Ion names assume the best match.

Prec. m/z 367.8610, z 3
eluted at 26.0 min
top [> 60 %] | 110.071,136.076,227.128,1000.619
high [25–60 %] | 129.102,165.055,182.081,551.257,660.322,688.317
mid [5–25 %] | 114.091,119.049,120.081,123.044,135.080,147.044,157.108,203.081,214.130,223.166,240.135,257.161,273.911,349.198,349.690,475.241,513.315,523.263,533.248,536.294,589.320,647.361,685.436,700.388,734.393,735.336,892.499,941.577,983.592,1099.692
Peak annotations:
* 136.076 = immonium Y
* 182.081 = y1
* 120.081 = immonium F
* 734.393 = b6
* 647.361 = b5
Candidate peptides:
1. SQRFKSSVY | 0.90
Modified residues: none | Backbone bonds with an ion: 3 of 8 | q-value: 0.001 | Neutral mass: 1100.561 Da

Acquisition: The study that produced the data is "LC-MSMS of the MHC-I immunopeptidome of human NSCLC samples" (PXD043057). Sampled organism(s): Homo sapiens. Conditions of this sample: material: lung tumor tissue; clinical group: non-small cell lung carcinoma; extract: MHC class I immunoprecipitation (W6/32), eluted peptides. Protease treatment was omitted before the peptides were measured. What were the spectra measured on? orbitrap.